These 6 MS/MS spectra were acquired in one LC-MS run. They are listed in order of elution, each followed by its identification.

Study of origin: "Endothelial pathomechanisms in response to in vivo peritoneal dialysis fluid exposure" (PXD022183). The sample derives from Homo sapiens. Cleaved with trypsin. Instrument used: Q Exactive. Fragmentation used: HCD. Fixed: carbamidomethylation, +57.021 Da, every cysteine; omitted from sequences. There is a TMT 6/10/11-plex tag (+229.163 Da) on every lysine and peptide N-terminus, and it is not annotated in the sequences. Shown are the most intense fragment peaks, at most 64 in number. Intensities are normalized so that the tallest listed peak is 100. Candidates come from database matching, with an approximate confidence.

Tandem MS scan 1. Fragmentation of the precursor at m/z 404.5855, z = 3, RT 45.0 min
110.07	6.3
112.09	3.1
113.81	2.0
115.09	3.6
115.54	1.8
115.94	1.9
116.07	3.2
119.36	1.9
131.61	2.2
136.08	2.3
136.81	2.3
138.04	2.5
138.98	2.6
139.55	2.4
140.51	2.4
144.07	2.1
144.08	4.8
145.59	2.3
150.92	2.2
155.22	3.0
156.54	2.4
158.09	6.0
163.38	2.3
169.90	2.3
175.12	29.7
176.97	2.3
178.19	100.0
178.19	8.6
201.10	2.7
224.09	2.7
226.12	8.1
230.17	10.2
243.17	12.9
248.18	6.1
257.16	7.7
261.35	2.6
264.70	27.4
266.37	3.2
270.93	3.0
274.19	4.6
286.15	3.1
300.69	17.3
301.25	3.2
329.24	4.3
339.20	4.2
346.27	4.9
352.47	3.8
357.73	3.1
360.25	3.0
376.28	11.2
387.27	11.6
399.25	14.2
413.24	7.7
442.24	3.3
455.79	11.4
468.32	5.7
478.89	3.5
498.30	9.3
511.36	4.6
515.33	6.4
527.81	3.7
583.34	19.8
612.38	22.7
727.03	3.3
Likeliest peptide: VRDPQLVR
Confidence: very high
Alternative assignments: none
Peak labels:
110.07	6.3 <unknown>
112.09	3.1 <Imm-R-NH3>
113.81	2.0 <unknown>
115.09	3.6 <unknown>
115.54	1.8 <unknown>
115.94	1.9 <unknown>
116.07	3.2 <unknown>
119.36	1.9 <unknown>
131.61	2.2 <unknown>
136.08	2.3 <unknown>
136.81	2.3 <unknown>
138.04	2.5 <unknown>
138.98	2.6 <unknown>
139.55	2.4 <unknown>
140.51	2.4 <unknown>
144.07	2.1 <unknown>
144.08	4.8 <unknown>
145.59	2.3 <unknown>
150.92	2.2 <unknown>
155.22	3.0 <unknown>
156.54	2.4 <unknown>
158.09	6.0 <y1-NH3>
163.38	2.3 <unknown>
169.90	2.3 <unknown>
175.12	29.7 <y1>
176.97	2.3 <unknown>
178.19	100.0 <unknown>
178.19	8.6 <unknown>
201.10	2.7 <unknown>
224.09	2.7 <unknown>
226.12	8.1 <unknown>
230.17	10.2 <whole tag>
243.17	12.9 <b2²⁺>
248.18	6.1 <unknown>
257.16	7.7 <y2-NH3>
261.35	2.6 <unknown>
264.70	27.4 <unknown>
266.37	3.2 <unknown>
270.93	3.0 <unknown>
274.19	4.6 <y2>
286.15	3.1 <unknown>
300.69	17.3 <b3²⁺>
301.25	3.2 <a1>
329.24	4.3 <b1>
339.20	4.2 <int(PQL)>
346.27	4.9 <unknown>
352.47	3.8 <unknown>
357.73	3.1 <unknown>
360.25	3.0 <unknown>
376.28	11.2 <unknown>
387.27	11.6 <y3>
399.25	14.2 <unknown>
413.24	7.7 <b5²⁺>
442.24	3.3 <unknown>
455.79	11.4 <unknown>
468.32	5.7 <b2-NH3>
478.89	3.5 <unknown>
498.30	9.3 <y4-NH3>
511.36	4.6 <unknown>
515.33	6.4 <y4>
527.81	3.7 <unknown>
583.34	19.8 <b3-NH3>
612.38	22.7 <y5>
727.03	3.3 <unknown>

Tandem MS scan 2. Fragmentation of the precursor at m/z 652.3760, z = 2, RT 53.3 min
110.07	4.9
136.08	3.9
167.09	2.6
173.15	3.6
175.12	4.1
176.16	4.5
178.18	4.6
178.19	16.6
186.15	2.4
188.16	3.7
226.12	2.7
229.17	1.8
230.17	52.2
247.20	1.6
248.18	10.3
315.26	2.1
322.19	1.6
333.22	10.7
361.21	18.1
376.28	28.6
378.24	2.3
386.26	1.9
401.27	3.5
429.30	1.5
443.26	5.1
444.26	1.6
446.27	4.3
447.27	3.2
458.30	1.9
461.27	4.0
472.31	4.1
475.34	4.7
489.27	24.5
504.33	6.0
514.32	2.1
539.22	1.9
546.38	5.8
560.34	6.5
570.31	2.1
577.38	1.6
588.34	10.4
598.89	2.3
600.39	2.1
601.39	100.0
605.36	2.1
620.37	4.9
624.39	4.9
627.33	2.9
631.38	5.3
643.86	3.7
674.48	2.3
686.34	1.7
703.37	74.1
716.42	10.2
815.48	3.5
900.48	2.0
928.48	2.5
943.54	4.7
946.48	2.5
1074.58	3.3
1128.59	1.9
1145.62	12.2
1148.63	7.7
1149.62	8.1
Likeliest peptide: MQVDPQK
Confidence: very high
Alternative assignments: none
Peak labels:
110.07	4.9 <unknown>
136.08	3.9 <unknown>
167.09	2.6 <unknown>
173.15	3.6 <unknown>
175.12	4.1 <unknown>
176.16	4.5 <unknown>
178.18	4.6 <unknown>
178.19	16.6 <unknown>
186.15	2.4 <unknown>
188.16	3.7 <unknown>
226.12	2.7 <int(PQ)>
229.17	1.8 <unknown>
230.17	52.2 <whole tag>
247.20	1.6 <unknown>
248.18	10.3 <unknown>
315.26	2.1 <unknown>
322.19	1.6 <unknown>
333.22	10.7 <a1>
361.21	18.1 <b1>
376.28	28.6 <y1>
378.24	2.3 <unknown>
386.26	1.9 <unknown>
401.27	3.5 <unknown>
429.30	1.5 <unknown>
443.26	5.1 <unknown>
444.26	1.6 <unknown>
446.27	4.3 <unknown>
447.27	3.2 <unknown>
458.30	1.9 <unknown>
461.27	4.0 <a2>
472.31	4.1 <unknown>
475.34	4.7 <unknown>
489.27	24.5 <b2>
504.33	6.0 <y2>
514.32	2.1 <unknown>
539.22	1.9 <unknown>
546.38	5.8 <unknown>
560.34	6.5 <a3>
570.31	2.1 <unknown>
577.38	1.6 <unknown>
588.34	10.4 <b3>
598.89	2.3 <unknown>
600.39	2.1 <unknown>
601.39	100.0 <y3>
605.36	2.1 <unknown>
620.37	4.9 <unknown>
624.39	4.9 <unknown>
627.33	2.9 <unknown>
631.38	5.3 <unknown>
643.86	3.7 <parent-NH3²⁺>
674.48	2.3 <unknown>
686.34	1.7 <b4-NH3>
703.37	74.1 <b4>
716.42	10.2 <y4>
815.48	3.5 <y5>
900.48	2.0 <a6>
928.48	2.5 <b6>
943.54	4.7 <y6>
946.48	2.5 <unknown>
1074.58	3.3 <unknown>
1128.59	1.9 <unknown>
1145.62	12.2 <unknown>
1148.63	7.7 <unknown>
1149.62	8.1 <unknown>

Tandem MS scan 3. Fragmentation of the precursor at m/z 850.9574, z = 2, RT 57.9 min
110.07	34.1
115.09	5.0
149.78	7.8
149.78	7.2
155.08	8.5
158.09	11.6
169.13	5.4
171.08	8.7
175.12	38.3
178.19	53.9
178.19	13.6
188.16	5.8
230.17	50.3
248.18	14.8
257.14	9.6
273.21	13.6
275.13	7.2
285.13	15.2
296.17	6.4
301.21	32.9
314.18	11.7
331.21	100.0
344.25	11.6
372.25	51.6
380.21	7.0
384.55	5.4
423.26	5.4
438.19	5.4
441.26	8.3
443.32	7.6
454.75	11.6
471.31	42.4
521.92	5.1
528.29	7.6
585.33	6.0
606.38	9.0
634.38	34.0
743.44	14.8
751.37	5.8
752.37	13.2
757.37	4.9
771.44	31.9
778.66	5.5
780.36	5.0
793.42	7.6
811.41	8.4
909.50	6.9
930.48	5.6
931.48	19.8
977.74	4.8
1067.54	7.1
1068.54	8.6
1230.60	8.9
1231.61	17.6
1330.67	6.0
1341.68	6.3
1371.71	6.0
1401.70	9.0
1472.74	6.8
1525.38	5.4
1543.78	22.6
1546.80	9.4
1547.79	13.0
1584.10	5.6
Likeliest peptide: AAVYHHFISDGVR
Confidence: very high
Alternative assignments: none
Peak labels:
110.07	34.1 <Imm-H>
115.09	5.0 <unknown>
149.78	7.8 <unknown>
149.78	7.2 <unknown>
155.08	8.5 <unknown>
158.09	11.6 <y1-NH3>
169.13	5.4 <unknown>
171.08	8.7 <unknown>
175.12	38.3 <y1>
178.19	53.9 <unknown>
178.19	13.6 <unknown>
188.16	5.8 <unknown>
230.17	50.3 <whole tag>
248.18	14.8 <unknown>
257.14	9.6 <int(HF-CO)>
273.21	13.6 <a1>
275.13	7.2 <int(HH)>
285.13	15.2 <int(HF)>
296.17	6.4 <unknown>
301.21	32.9 <b1>
314.18	11.7 <y3-NH3>
331.21	100.0 <y3>
344.25	11.6 <a2>
372.25	51.6 <b2>
380.21	7.0 <unknown>
384.55	5.4 <unknown>
423.26	5.4 <unknown>
438.19	5.4 <int(YHH)>
441.26	8.3 <unknown>
443.32	7.6 <a3>
454.75	11.6 <b6²⁺>
471.31	42.4 <b3>
521.92	5.1 <unknown>
528.29	7.6 <b7²⁺>
585.33	6.0 <unknown>
606.38	9.0 <a4>
634.38	34.0 <b4>
743.44	14.8 <a5>
751.37	5.8 <unknown>
752.37	13.2 <unknown>
757.37	4.9 <unknown>
771.44	31.9 <b5>
778.66	5.5 <unknown>
780.36	5.0 <unknown>
793.42	7.6 <y7>
811.41	8.4 <unknown>
909.50	6.9 <unknown>
930.48	5.6 <y8>
931.48	19.8 <unknown>
977.74	4.8 <unknown>
1067.54	7.1 <y9>
1068.54	8.6 <y9+i>
1230.60	8.9 <y10>
1231.61	17.6 <unknown>
1330.67	6.0 <unknown>
1341.68	6.3 <unknown>
1371.71	6.0 <unknown>
1401.70	9.0 <unknown>
1472.74	6.8 <unknown>
1525.38	5.4 <unknown>
1543.78	22.6 <unknown>
1546.80	9.4 <unknown>
1547.79	13.0 <unknown>
1584.10	5.6 <unknown>

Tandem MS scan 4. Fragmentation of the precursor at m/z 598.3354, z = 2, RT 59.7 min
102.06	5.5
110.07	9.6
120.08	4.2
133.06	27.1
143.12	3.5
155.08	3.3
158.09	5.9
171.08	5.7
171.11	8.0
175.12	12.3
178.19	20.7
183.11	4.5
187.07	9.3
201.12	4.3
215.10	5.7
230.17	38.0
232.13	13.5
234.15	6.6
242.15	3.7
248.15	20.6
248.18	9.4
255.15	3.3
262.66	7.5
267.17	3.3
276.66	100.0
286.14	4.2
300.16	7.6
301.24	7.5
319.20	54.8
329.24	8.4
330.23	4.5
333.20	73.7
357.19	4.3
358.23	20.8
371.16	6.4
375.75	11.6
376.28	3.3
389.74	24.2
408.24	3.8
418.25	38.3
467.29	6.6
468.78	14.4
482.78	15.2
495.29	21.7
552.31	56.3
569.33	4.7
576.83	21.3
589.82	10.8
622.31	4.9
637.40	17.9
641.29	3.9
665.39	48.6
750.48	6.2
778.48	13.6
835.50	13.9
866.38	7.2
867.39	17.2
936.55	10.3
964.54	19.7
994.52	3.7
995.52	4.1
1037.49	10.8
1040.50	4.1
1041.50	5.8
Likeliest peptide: QHGLLGEVN
Confidence: very high
Alternative assignments: none
Peak labels:
102.06	5.5 <Imm-E>
110.07	9.6 <Imm-H>
120.08	4.2 <unknown>
133.06	27.1 <y1>
143.12	3.5 <int(GL-CO)>
155.08	3.3 <unknown>
158.09	5.9 <unknown>
171.08	5.7 <unknown>
171.11	8.0 <int(GL)>
175.12	12.3 <unknown>
178.19	20.7 <unknown>
183.11	4.5 <unknown>
187.07	9.3 <int(GE)>
201.12	4.3 <unknown>
215.10	5.7 <y2-NH3>
230.17	38.0 <whole tag>
232.13	13.5 <y2>
234.15	6.6 <unknown>
242.15	3.7 <unknown>
248.15	20.6 <unknown>
248.18	9.4 <unknown>
255.15	3.3 <unknown>
262.66	7.5 <unknown>
267.17	3.3 <unknown>
276.66	100.0 <unknown>
286.14	4.2 <int(GEV)>
300.16	7.6 <int(LGE)>
301.24	7.5 <unknown>
319.20	54.8 <unknown>
329.24	8.4 <unknown>
330.23	4.5 <a1>
333.20	73.7 <b4²⁺>
357.19	4.3 <unknown>
358.23	20.8 <b1>
371.16	6.4 <unknown>
375.75	11.6 <unknown>
376.28	3.3 <unknown>
389.74	24.2 <b5²⁺>
408.24	3.8 <unknown>
418.25	38.3 <b6²⁺>
467.29	6.6 <a2>
468.78	14.4 <unknown>
482.78	15.2 <b7²⁺>
495.29	21.7 <b2>
552.31	56.3 <b3>
569.33	4.7 <unknown>
576.83	21.3 <unknown>
589.82	10.8 <parent-NH3²⁺>
622.31	4.9 <unknown>
637.40	17.9 <a4>
641.29	3.9 <unknown>
665.39	48.6 <b4>
750.48	6.2 <a5>
778.48	13.6 <b5>
835.50	13.9 <b6>
866.38	7.2 <unknown>
867.39	17.2 <unknown>
936.55	10.3 <a7>
964.54	19.7 <b7>
994.52	3.7 <unknown>
995.52	4.1 <unknown>
1037.49	10.8 <unknown>
1040.50	4.1 <unknown>
1041.50	5.8 <unknown>

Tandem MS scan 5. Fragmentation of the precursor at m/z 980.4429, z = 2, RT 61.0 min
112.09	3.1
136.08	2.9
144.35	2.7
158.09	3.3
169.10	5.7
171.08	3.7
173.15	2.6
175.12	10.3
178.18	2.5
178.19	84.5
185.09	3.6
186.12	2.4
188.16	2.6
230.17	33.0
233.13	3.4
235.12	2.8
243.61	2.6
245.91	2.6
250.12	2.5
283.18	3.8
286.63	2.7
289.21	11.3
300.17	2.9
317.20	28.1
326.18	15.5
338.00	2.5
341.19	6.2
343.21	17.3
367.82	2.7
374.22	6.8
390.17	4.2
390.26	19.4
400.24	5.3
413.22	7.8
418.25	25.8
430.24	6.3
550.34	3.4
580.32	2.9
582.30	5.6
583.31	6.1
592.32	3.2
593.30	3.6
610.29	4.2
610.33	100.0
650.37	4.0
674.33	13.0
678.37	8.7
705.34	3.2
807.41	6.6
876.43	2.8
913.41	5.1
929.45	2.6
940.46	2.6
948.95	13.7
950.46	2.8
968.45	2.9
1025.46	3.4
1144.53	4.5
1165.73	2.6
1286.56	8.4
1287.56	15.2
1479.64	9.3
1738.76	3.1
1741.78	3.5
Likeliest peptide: STPYECGFDPM(ox)SPAR
Confidence: very high
Alternative assignments: none
Peak labels:
112.09	3.1 <Imm-R-NH3>
136.08	2.9 <Imm-Y>
144.35	2.7 <unknown>
158.09	3.3 <y1-NH3>
169.10	5.7 <unknown>
171.08	3.7 <unknown>
173.15	2.6 <unknown>
175.12	10.3 <y1>
178.18	2.5 <unknown>
178.19	84.5 <unknown>
185.09	3.6 <unknown>
186.12	2.4 <unknown>
188.16	2.6 <unknown>
230.17	33.0 <whole tag>
233.13	3.4 <unknown>
235.12	2.8 <unknown>
243.61	2.6 <unknown>
245.91	2.6 <unknown>
250.12	2.5 <unknown>
283.18	3.8 <unknown>
286.63	2.7 <unknown>
289.21	11.3 <a1>
300.17	2.9 <unknown>
317.20	28.1 <b1>
326.18	15.5 <y3-NH3>
338.00	2.5 <unknown>
341.19	6.2 <unknown>
343.21	17.3 <y3>
367.82	2.7 <unknown>
374.22	6.8 <unknown>
390.17	4.2 <int(PYE)>
390.26	19.4 <a2>
400.24	5.3 <b2-H2O>
413.22	7.8 <y4-NH3>
418.25	25.8 <b2>
430.24	6.3 <y4>
550.34	3.4 <unknown>
580.32	2.9 <unknown>
582.30	5.6 <unknown>
583.31	6.1 <unknown>
592.32	3.2 <unknown>
593.30	3.6 <unknown>
610.29	4.2 <unknown>
610.33	100.0 <y6-CH4SO>
650.37	4.0 <a4>
674.33	13.0 <y6>
678.37	8.7 <b4>
705.34	3.2 <unknown>
807.41	6.6 <b5>
876.43	2.8 <unknown>
913.41	5.1 <unknown>
929.45	2.6 <y9-CH4SO>
940.46	2.6 <unknown>
948.95	13.7 <unknown>
950.46	2.8 <unknown>
968.45	2.9 <unknown>
1025.46	3.4 <unknown>
1144.53	4.5 <unknown>
1165.73	2.6 <unknown>
1286.56	8.4 <b9>
1287.56	15.2 <unknown>
1479.64	9.3 <unknown>
1738.76	3.1 <unknown>
1741.78	3.5 <unknown>

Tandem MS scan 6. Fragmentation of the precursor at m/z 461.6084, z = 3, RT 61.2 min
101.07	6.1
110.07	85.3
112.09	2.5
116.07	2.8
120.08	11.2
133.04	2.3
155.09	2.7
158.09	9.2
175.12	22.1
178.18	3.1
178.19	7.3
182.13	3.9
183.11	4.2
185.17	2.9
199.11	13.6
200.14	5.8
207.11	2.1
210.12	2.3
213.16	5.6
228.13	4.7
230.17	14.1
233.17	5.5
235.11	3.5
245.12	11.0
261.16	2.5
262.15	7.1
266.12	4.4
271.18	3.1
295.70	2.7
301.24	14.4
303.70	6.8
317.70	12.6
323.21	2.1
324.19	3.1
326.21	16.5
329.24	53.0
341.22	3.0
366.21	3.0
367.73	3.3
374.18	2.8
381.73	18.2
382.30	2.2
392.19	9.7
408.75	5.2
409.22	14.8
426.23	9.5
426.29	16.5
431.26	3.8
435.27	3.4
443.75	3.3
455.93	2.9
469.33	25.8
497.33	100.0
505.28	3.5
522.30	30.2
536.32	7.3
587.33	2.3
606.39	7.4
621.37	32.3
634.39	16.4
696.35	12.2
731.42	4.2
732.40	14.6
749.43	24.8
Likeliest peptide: VPAHQVLFSR
Confidence: very high
Alternative assignments: none
Peak labels:
101.07	6.1 <Imm-Q>
110.07	85.3 <Imm-H>
112.09	2.5 <Imm-R-NH3>
116.07	2.8 <unknown>
120.08	11.2 <Imm-F>
133.04	2.3 <unknown>
155.09	2.7 <unknown>
158.09	9.2 <y1-NH3>
175.12	22.1 <y1>
178.18	3.1 <unknown>
178.19	7.3 <unknown>
182.13	3.9 <unknown>
183.11	4.2 <unknown>
185.17	2.9 <int(VL-CO)>
199.11	13.6 <unknown>
200.14	5.8 <int(QV-CO)>
207.11	2.1 <int(FS-CO)>
210.12	2.3 <unknown>
213.16	5.6 <int(VL)>
228.13	4.7 <int(QV)>
230.17	14.1 <whole tag>
233.17	5.5 <int(LF-CO)>
235.11	3.5 <int(FS)>
245.12	11.0 <y2-NH3>
261.16	2.5 <int(LF)>
262.15	7.1 <y2>
266.12	4.4 <int(HQ)>
271.18	3.1 <unknown>
295.70	2.7 <unknown>
301.24	14.4 <a1>
303.70	6.8 <unknown>
317.70	12.6 <b4²⁺>
323.21	2.1 <unknown>
324.19	3.1 <unknown>
326.21	16.5 <unknown>
329.24	53.0 <b1>
341.22	3.0 <int(QVL)>
366.21	3.0 <y6-H2O²⁺>
367.73	3.3 <unknown>
374.18	2.8 <unknown>
381.73	18.2 <b5²⁺>
382.30	2.2 <unknown>
392.19	9.7 <y3-NH3>
408.75	5.2 <unknown>
409.22	14.8 <y3>
426.23	9.5 <unknown>
426.29	16.5 <b2>
431.26	3.8 <b6²⁺>
435.27	3.4 <unknown>
443.75	3.3 <y7²⁺>
455.93	2.9 <parent-NH3³⁺>
469.33	25.8 <a3>
497.33	100.0 <b3>
505.28	3.5 <y4-NH3>
522.30	30.2 <y4>
536.32	7.3 <unknown>
587.33	2.3 <unknown>
606.39	7.4 <a4>
621.37	32.3 <y5>
634.39	16.4 <b4>
696.35	12.2 <unknown>
731.42	4.2 <y6-H2O>
732.40	14.6 <y6-NH3>
749.43	24.8 <y6>